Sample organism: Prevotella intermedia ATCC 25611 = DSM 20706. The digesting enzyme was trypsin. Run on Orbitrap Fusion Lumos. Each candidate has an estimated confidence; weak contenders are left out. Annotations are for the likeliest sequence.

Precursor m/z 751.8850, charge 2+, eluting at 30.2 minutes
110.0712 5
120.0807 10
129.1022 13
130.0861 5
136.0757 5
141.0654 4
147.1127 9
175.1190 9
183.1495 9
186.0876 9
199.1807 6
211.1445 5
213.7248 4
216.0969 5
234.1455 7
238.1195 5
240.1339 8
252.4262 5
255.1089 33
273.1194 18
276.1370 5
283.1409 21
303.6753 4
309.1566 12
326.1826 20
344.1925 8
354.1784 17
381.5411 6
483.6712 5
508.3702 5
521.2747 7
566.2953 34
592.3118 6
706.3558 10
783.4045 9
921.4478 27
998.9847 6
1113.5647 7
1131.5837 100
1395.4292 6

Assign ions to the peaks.
147.1127 → y_1 +K
521.2747 → y_5
592.3118 → y_6 +A
706.3558 → y_7 +N
921.4478 → y_9 +SQ
1131.5837 → y_11 +PL
566.2953 → y_11^2
186.0876 → b_3 +GGA
273.1194 → b_4 +S
129.1022 → y_1-H2O
130.0861 → y_1-NH3
1113.5647 → y_11-H2O
255.1089 → b_4-H2O
354.1784 → b_5-H2O
183.1495 → int(PL-CO)
211.1445 → int(PL)
216.0969 → int(SQ)

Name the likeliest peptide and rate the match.
GGASVPLSQNATAMAK (confidence 99%)

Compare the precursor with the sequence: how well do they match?
Calculated m/z: 751.8852; error: -0.3 ppm.

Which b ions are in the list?
b3 and b4.

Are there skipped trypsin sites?
It has none.

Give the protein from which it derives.
YfhO family protein (CTM58_01005, A0A2M8TS86), residues 298 to 313; the same sequence is also encoded elsewhere (other genes: 12).